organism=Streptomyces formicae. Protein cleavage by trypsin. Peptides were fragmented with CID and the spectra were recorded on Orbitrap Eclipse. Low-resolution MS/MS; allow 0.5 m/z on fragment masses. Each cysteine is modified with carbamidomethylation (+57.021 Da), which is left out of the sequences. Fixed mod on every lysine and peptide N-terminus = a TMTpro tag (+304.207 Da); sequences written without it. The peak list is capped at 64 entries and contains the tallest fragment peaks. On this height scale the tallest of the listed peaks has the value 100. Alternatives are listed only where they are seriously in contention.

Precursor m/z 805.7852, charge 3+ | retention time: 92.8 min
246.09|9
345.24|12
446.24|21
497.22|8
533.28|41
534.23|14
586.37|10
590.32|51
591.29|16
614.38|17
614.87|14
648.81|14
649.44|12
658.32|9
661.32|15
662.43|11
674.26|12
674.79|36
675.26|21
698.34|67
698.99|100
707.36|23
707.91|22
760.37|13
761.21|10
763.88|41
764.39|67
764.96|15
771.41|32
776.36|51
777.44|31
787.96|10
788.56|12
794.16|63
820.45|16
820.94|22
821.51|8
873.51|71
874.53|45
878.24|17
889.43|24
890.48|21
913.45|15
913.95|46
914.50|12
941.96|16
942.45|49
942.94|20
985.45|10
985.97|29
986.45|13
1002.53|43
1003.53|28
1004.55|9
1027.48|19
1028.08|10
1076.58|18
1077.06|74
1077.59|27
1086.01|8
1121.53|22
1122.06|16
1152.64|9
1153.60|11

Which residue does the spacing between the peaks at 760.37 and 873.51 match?
For a gap of 113.14, the match is leucine or isoleucine (L/I), with residue mass 113.08.

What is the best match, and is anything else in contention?
AALAELPAEGSVILDAGSTVAR [0.99]

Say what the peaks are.
246.09 → y2 +AR
345.24 → y3 +V
446.24 → y4 +T
533.28 → y5 +S
590.32 → y6 +G
661.32 → y7 +A
776.36 → y8 +D
889.43 → y9 +L
1002.53 → y10 +I
760.37 → b5
873.51 → b6 +L
658.32 → b11^2
707.36 → b12^2 +V
764.39 → b13^2 +I
820.94 → b14^2 +L
878.24 → b15^2 +D
913.95 → b16^2 +A
942.45 → b17^2 +G
985.97 → b18^2 +S
1152.64 → b9-18
648.81 → b11-18^2
698.34 → b12-18^2
1076.58 → b20-18^2
534.23 → y5 isotope
591.29 → y6 isotope
777.44 → y8 isotope
874.53 → b6 isotope
1003.53 → y10 isotope

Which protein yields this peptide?
Lactose phosphotransferase system repressor (KY5_3406c, A0A291QAE9), residues 85 to 106.

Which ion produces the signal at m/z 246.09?
m/z 246.09 is labelled y2, which refers to the last 2 residues (AR), charge 1+.